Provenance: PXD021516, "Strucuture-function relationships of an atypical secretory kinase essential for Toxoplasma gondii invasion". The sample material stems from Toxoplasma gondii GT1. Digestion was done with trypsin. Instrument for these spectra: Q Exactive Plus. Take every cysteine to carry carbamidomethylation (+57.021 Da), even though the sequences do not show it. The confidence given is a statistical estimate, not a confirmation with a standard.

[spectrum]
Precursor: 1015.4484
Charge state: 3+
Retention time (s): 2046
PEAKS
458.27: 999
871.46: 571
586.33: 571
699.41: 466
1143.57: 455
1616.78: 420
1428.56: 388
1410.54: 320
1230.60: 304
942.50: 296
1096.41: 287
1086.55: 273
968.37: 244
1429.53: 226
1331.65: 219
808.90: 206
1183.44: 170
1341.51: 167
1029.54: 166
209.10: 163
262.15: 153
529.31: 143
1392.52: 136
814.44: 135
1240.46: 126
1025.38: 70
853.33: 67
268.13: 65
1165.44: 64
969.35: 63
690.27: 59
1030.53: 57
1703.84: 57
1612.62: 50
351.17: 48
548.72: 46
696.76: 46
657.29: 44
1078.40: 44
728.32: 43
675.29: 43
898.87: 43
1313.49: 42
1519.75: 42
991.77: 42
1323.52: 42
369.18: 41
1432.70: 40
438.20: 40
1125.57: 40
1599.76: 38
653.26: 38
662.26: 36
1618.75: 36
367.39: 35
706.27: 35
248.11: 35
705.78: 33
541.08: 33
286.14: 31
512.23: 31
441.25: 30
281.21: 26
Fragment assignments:
262.15,y2 +SR
458.27,y4 +PV
529.31,y5 +A
586.33,y6 +G
699.41,y7 +L
814.44,y8 +D
871.46,y9 +G
942.50,y10 +A
1029.54,y11 +S
1086.55,y12 +G
1143.57,y13 +G
1230.60,y14 +S
1331.65,y15 +T
1432.70,y16 +T
1519.75,y17 +S
1616.78,y18 +P
808.90,y18^2+
1703.84,y19 +S
209.10,b2 +HA
690.27,b6
853.33,b7 +Y
968.37,b8 +D
1025.38,b9 +G
1096.41,b10 +A
548.72,b10^2+
1183.44,b11 +S
1240.46,b12 +G
1341.51,b13 +T
1428.56,b14 +S
1612.62,b16 +PS
441.25,y4-NH3
1125.57,y13-H2O
1599.76,y18-NH3
512.23,b5-H2O
1078.40,b10-H2O
1165.44,b11-H2O
1323.52,b13-H2O
662.26,b13-H2O^2+
1410.54,b14-H2O
705.78,b14-H2O^2+
898.87,b18-H2O^2+
268.13,internal TSP-H2O
286.14,internal TSP
Peptide: HASFSCYDGASGTSPSTTSGGSAGDLGAPVSR, probability 0.99
Molecular formula: C124H190N38O50S | Protein match: Glutamate/leucine/phenylalanine/valine dehydrogenase family protein (TGGT1_249390, S7W941) | Protein positions: 124-155 | Species: Toxoplasma gondii | Neutral mass: 3043.323 Da | Residues the ladder does not order: H1-A2, S3-C6, P29-V30, S31-R32